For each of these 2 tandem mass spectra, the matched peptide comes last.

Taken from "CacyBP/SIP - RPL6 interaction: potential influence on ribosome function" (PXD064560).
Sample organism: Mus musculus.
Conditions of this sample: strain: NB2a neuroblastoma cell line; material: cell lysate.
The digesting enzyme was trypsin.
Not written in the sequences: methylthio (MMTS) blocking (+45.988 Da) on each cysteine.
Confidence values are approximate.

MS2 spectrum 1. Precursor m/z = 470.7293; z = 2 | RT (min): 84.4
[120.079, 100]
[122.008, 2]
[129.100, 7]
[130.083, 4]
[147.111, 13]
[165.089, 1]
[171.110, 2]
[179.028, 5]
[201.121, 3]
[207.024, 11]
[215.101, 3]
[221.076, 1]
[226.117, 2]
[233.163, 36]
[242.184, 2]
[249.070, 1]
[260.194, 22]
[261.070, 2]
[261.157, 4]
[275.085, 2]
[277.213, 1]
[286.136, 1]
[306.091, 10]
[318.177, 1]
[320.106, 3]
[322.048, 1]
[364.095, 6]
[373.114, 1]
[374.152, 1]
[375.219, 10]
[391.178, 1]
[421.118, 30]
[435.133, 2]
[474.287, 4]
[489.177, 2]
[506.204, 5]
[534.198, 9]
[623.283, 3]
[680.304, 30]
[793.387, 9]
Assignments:
| m/z | ion |
|---|---|
| 120.079 | Imm-F |
| 129.100 | y1-H2O |
| 130.083 | y1-NH3 |
| 147.111 | y1 |
| 171.110 | internal LG |
| 179.028 | internal GC-CO |
| 207.024 | internal GC |
| 215.101 | internal VD |
| 221.076 | internal CV-CO |
| 233.163 | a2 |
| 242.184 | y2-H2O |
| 249.070 | internal CV |
| 260.194 | y2 |
| 261.157 | b2 |
| 306.091 | internal GCV |
| 318.177 | b3 |
| 320.106 | internal LGC |
| 364.095 | internal CVD |
| 375.219 | y3 |
| 421.118 | internal GCVD |
| 474.287 | y4 |
| 623.283 | y5 |
| 680.304 | y6 |
| 793.387 | y7 |
Ranked matches:
  FLGCVDIK, almost certain
Calculated monoisotopic mass: 939.4558 Da | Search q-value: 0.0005 | From protein: 26S proteasome non-ATPase regulatory subunit 13 (Psmd13, Q9WVJ2)

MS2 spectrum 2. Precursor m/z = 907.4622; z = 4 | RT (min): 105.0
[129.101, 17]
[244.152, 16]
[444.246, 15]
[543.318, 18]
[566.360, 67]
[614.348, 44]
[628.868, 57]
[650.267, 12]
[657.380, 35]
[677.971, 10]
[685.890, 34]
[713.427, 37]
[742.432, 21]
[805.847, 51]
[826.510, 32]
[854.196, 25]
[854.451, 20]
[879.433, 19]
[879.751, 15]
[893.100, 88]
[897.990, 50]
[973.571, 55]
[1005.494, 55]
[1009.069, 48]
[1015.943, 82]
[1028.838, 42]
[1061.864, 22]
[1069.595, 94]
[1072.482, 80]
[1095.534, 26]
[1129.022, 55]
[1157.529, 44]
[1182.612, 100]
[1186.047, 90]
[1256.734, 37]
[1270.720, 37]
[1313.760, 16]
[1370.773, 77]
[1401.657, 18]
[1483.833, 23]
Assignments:
| m/z | ion |
|---|---|
| 129.101 | y1-H2O |
| 444.246 | b4 |
| 543.318 | b5 |
| 566.360 | y5 |
| 614.348 | b6 |
| 628.868 | y11²⁺ |
| 657.380 | y12²⁺ |
| 685.890 | y13²⁺ |
| 713.427 | y6 |
| 742.432 | y14²⁺ |
| 805.847 | b15²⁺ |
| 826.510 | y7 |
| 973.571 | y8 |
| 1009.069 | y19²⁺ |
| 1015.943 | b19²⁺ |
| 1028.838 | y29³⁺ |
| 1061.864 | y30³⁺ |
| 1072.482 | b20²⁺ |
| 1095.534 | y31³⁺ |
| 1129.022 | b21²⁺ |
| 1157.529 | b22²⁺ |
| 1182.612 | y22²⁺ |
| 1186.047 | b23²⁺ |
| 1256.734 | y11 |
| 1313.760 | y12 |
| 1370.773 | y13 |
| 1483.833 | y14 |
Ranked matches:
  VDKTVAPSTCSKPTCPPPELLGGPSVFIFPPKPK, highly likely
Calculated monoisotopic mass: 3625.8421 Da | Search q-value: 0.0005